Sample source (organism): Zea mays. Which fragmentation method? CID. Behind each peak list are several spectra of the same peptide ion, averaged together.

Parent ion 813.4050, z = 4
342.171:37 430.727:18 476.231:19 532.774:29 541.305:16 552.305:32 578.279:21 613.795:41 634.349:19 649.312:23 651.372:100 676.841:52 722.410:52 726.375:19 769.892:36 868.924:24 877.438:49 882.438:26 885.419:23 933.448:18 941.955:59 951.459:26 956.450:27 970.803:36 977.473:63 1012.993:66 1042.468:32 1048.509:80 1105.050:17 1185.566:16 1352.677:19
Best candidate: QGGVPLVAC(cam)C(cam)IAAAEQSSVPISVHYDHGISK (confident)
Calculated mass: 3249.5911 Da; Explained intensity: 77%; Stretches of unproven order: Q1-V4, P5-L6, Q16-S17, P20-V23, H24-D26, H27-K31
Fragment assignments:
- 342.171: b4
- 541.305: y5
- 552.305: b6
- 634.349: b7-17
- 651.372: b7
- 676.841: y12^2
- 722.410: b8
- 726.375: y13^2
- 769.892: y14^2
- 868.924: y16-17^2
- 877.438: y16^2
- 882.438: b9
- 933.448: y17-17^2
- 941.955: y17^2
- 956.450: y8
- 977.473: y18^2
- 1012.993: y19^2
- 1042.468: b10
- 1048.509: y20^2
- 1105.050: y21^2
- 1352.677: y12